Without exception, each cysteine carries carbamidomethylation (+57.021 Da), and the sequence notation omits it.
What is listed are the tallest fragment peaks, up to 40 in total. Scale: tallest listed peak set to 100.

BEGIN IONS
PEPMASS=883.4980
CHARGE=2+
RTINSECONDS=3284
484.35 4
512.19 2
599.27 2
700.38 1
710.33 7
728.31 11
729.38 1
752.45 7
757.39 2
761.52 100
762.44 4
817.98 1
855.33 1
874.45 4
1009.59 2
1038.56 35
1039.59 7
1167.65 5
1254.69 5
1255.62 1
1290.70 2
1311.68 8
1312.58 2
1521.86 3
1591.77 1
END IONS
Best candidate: MLPLGSEPALNELLLR
Conf.: almost certain, 99%
Modified residues: none; Calculated monoisotopic mass: 1764.9808 Da; Precursor mass error: +0.4 ppm; Explained intensity: 95%; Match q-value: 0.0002; Neutral mass: 1764.981 Da
Fragment annotation:
484.35	a5
599.27	b6
710.33	b7-H2O
728.31	b7
729.38	b7 M+1
752.45	y14-H2O 2+
757.39	y6
761.52	y14 2+
874.45	parent-H2O 2+
1009.59	b10
1038.56	y9
1039.59	y9 M+1
1167.65	y10
1254.69	y11
1255.62	y11 M+1
1311.68	y12
1312.58	y12 M+1
1521.86	y14
1591.77	b15

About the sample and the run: Conditions of this sample: run type: standard; material: synthetic tryptic peptide pool. The instrument was Orbitrap Fusion ETD, and the fragmentation method was CID. Fragment m/z values are accurate only to about 0.5. The sample consists of synthetic peptides.